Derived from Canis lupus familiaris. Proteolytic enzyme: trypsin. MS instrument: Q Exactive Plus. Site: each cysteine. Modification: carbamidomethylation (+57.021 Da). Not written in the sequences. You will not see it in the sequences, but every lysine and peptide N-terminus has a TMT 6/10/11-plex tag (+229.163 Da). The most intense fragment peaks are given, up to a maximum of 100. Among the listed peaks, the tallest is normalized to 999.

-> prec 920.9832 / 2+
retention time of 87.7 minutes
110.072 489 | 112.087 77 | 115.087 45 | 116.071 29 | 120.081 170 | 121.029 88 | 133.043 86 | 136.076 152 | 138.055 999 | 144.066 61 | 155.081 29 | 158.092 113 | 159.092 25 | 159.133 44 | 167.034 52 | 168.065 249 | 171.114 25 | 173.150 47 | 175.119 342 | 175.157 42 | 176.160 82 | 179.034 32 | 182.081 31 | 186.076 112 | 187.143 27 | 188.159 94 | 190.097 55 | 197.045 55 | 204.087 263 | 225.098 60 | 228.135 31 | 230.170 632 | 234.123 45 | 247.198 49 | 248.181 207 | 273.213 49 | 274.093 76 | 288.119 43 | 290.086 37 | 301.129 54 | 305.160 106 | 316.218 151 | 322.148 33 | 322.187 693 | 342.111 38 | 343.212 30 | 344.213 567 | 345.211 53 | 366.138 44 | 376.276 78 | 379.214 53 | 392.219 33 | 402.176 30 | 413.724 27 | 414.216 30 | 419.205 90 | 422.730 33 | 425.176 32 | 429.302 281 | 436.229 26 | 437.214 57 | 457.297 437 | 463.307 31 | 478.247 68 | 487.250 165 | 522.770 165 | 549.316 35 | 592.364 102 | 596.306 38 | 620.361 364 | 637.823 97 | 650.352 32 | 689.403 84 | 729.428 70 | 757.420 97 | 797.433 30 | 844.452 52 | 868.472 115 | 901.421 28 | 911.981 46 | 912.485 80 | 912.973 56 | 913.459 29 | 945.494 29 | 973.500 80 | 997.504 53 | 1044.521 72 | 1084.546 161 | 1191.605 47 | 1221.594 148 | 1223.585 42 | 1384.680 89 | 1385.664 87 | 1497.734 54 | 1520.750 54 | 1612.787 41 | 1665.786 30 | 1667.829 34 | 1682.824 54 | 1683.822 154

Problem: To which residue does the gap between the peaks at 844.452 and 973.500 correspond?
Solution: The gap is 129.048, which matches glutamate (E), residue mass 129.043.

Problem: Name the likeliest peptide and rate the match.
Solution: NLYHSEAFTINFR
How sure: 99%

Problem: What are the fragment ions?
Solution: y1+ 175.119 | y2+ 322.187 | y3+ 436.229 | y4+ 549.316 | y5+ 650.352 | y6+ 797.433 | y7+ 868.472 | y8+ 997.504 | y9+ 1084.546 | y10+ 1221.594 | y11+ 1384.680 | y12+ 1497.734 | b1+ 344.213 | b2+ 457.297 | b3+ 620.361 | b4+ 757.420 | b5+ 844.452 | b6+ 973.500 | b6++ 487.250 | b7+ 1044.521 | b7++ 522.770 | b8+ 1191.605 | b8++ 596.306 | y1-NH3+ 158.092 | y2-NH3+ 305.160 | y3-NH3+ 419.205 | b6-H2O++ 478.247 | b9-H2O++ 637.823 | a1+ 316.218 | a2+ 429.302 | a3+ 592.364 | a4+ 729.428 | a6+ 945.494 | precursor-H2O++ 911.981 | precursor-NH3++ 912.485 | internal-HS 225.098 | internal-IN 228.135 | internal-SEA 288.119 | internal-YH 301.129 | internal-LYH 414.216 | internal-HSEA 425.176 | H immonium 110.072 | R-NH3 immonium 112.087 | F immonium 120.081 | Y immonium 136.076 | whole tag 230.170

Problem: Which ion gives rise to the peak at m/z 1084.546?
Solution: Peak at m/z 1084.546, assigned y9+: the last 9 residues (SEAFTINFR), charge 1+.

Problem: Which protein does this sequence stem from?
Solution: Serpin family A member 11 (A0A8C0N1B3), residues 160 to 172; the same sequence is also encoded elsewhere (other genes: 1).

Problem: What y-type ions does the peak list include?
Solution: y1, y2, y3, y4, y5, y6, y7, y8, y9, y10, y11 and y12.

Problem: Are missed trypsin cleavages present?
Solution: It has none.